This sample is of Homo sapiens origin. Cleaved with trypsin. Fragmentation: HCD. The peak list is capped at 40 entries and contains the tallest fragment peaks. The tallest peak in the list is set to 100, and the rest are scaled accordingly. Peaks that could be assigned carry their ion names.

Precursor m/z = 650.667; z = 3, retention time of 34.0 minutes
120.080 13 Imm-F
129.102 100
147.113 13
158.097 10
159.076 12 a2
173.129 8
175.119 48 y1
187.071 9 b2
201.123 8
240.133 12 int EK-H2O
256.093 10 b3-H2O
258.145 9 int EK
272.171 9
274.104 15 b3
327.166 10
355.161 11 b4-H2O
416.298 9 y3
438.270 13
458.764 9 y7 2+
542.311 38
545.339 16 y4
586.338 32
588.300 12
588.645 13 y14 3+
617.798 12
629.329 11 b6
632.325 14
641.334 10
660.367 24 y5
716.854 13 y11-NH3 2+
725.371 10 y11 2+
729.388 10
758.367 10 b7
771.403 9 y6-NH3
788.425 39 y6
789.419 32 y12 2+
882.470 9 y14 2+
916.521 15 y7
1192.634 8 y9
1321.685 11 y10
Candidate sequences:
1) AN[+0.9840]SVKQEFEKQDELKR, near certain
Modified residues: deamidation on N2; Bond coverage: 12 of 15; Protein match: Cullin-associated NEDD8-dissociated protein 1 (CAND1, Q86VP6); Species: Homo sapiens; Precursor neutral mass: 1948.979 Da; Stretches of unproven order: A1-N2, F8-E9, L14-K15